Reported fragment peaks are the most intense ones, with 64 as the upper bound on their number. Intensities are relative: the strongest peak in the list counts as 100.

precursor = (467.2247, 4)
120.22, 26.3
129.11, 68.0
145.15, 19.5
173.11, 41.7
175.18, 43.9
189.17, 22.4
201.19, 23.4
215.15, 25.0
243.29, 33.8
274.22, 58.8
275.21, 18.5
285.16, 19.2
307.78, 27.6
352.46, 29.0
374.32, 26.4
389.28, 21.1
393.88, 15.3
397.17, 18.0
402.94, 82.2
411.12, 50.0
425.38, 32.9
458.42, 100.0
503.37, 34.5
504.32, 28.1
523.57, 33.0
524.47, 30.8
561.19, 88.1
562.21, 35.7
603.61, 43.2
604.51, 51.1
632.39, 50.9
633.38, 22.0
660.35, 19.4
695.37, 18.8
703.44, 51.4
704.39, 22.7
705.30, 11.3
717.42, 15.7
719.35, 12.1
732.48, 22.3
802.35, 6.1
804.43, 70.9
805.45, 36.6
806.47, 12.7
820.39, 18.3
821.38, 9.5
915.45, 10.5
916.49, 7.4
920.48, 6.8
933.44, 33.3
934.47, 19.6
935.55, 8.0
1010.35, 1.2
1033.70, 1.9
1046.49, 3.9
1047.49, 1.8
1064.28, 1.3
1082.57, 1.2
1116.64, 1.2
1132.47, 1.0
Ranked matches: {"KMEDGVGCLETAEEAKR": 0.99}
Formula: C75H128N22O29S2
Precursor error: +2.0 ppm
Cleavages seen: 11 of 16
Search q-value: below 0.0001
Source protein: Myosin-9 (Myh9, Q8VDD5)
Position in protein: 1372-1388
Organism: Mus musculus
Observed mass: 1864.870 Da
Order not fixed by the main ion series: K1-E3, D4-G5, L9-E10, A15-K16
Fragment annotation: y1 (175.18) | y2-H2O (285.16) | y6++ (352.46) | y3 (374.32) | b3 (389.28) | y7++ or y11+++ (402.94) | b8++ (411.12) | b9-H2O++ or y8-H2O++ (458.42) | y4 (503.37) | b5 (561.19) | b5 13C (562.21) | y11++ (603.61) | y5 (632.39) | y5 13C (633.38) | b6 (660.35) | y6 (703.44) | y6 13C (704.39) | b7 (717.42) | b8-H2O (802.35) | y7 (804.43) | y7 13C (805.45) | b8 (820.39) | b8 13C (821.38) | b9-H2O (915.45) | b9 or y8 (933.44) | y9 (1046.49) | y9 13C (1047.49)

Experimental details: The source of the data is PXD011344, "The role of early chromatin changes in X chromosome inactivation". Origin (species): Mus musculus. Sample conditions: strain: TX1072 female embryonic stem cell line or derived clone; material: embryonic stem cell nuclear extract; extract: anti-FLAG immunoprecipitation, on-bead digest. Proteolytic enzyme: trypsin. Data were collected with HCD fragmentation on Orbitrap Fusion. MS2 resolution: low (0.5 m/z tolerance).